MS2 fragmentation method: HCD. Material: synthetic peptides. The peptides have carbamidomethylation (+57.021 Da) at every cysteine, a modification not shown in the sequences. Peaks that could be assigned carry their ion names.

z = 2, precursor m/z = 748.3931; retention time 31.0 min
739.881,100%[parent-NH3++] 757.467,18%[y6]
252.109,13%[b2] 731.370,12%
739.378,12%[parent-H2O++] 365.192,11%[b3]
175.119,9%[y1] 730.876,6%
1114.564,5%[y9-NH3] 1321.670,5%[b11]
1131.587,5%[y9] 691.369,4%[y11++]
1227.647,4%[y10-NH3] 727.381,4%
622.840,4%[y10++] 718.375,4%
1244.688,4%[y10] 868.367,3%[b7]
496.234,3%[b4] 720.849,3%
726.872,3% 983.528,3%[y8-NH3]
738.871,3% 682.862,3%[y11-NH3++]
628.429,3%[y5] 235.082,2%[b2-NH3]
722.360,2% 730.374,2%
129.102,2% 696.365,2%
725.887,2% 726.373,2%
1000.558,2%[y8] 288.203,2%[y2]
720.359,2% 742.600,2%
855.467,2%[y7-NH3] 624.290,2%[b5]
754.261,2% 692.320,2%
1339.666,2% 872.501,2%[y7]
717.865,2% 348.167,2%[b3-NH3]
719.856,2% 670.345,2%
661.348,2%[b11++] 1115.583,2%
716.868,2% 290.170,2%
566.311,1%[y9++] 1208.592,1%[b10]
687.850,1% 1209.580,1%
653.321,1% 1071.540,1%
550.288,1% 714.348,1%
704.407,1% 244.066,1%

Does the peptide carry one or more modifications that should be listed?
No, there is none to report.

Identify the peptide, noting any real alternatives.
NHLMQDEIARLR (confident)

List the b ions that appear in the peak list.
b2, b3, b4, b5, b7, b10 and b11.